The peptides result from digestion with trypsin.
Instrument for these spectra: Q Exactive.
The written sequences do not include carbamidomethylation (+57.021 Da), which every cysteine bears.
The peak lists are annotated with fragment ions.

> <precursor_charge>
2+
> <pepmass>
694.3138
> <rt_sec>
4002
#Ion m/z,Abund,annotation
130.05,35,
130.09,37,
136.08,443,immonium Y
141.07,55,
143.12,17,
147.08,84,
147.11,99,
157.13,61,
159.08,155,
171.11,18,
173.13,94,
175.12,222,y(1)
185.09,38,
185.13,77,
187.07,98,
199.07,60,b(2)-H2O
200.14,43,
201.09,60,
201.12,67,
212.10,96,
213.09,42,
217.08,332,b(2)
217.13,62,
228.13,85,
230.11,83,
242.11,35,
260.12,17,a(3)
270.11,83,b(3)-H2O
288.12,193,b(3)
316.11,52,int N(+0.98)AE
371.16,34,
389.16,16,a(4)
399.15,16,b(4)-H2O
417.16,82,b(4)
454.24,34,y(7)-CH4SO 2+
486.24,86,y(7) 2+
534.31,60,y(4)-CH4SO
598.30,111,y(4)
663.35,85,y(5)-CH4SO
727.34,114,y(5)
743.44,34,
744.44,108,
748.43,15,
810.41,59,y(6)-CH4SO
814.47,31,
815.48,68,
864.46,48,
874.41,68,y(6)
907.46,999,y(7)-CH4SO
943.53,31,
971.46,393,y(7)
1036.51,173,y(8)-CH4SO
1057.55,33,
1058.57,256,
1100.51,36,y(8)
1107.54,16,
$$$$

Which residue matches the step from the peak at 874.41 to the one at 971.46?
That is a gap of 97.05, so it matches proline (P) (residue mass 97.05).

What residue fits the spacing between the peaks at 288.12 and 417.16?
The spacing comes out at 129.04. That corresponds to glutamate (E), residue mass 129.04.

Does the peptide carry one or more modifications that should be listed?
Yes. Modification(s): deamidation on N2 and oxidation on M10.

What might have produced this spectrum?
TN(+0.98)AEPFEYLM(+15.99)R
Confidence: 99%

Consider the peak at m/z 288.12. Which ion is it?
m/z 288.12 represents b(3), namely the first 3 residues (TNA), charge 1+.

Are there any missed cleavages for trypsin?
None present.

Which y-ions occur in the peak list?
y1, y4, y5, y6, y7 and y8.